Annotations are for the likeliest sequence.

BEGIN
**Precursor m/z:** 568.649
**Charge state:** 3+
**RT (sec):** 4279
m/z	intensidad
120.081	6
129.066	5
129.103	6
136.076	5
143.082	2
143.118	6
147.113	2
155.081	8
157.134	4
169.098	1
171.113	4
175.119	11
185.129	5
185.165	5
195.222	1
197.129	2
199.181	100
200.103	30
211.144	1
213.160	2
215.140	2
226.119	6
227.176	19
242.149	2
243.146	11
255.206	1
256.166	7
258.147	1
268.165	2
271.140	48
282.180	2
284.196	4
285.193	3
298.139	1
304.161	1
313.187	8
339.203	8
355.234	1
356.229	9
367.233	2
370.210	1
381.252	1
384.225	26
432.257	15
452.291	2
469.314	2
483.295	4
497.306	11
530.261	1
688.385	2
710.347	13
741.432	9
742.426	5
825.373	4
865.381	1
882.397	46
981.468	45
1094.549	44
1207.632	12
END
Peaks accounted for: 199.181 -> a2, 271.140 -> internal GAAA, 882.397 -> y7, 981.468 -> y8, 1094.549 -> y9, 200.103 -> internal GAA, 227.176 -> b2, 432.257 -> y3, 710.347 -> y5, 1207.632 -> y10, 175.119 -> y1, 497.306 -> b6, 313.187 -> internal IGAA, 256.166 -> internal AAI, 143.118 -> internal IG-CO, 185.165 -> internal IV-CO, 185.129 -> internal AI, 136.076 -> imm. Y, 129.066 -> internal GA, 157.134 -> internal AI-CO, 825.373 -> y6, 171.113 -> internal IG, 284.196 -> b3, 469.314 -> a6, 242.149 -> internal IGA, 143.082 -> internal AA, 213.160 -> internal IV, 530.261 -> y4-NH3, 304.161 -> y2, 355.234 -> b4, 258.147 -> internal KE
Top candidate: LIGAAAIIVGDYDKER, probability 0.99
Modified residues: none
Elemental formula: C76H126N20O24
Calculated monoisotopic mass: 1702.9254 Da
Matched intensity: 79%
Cleavages seen: 12 of 15
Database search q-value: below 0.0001
Residues the ladder does not order: Y12-D13

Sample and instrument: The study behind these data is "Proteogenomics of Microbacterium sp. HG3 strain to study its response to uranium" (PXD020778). The origin of the sample is Microbacterium sp. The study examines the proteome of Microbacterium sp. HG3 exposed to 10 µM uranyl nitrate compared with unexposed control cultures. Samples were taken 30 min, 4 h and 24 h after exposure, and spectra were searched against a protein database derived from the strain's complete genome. The sample: strain: HG3. The sample was digested using trypsin. The data come from Q Exactive HF.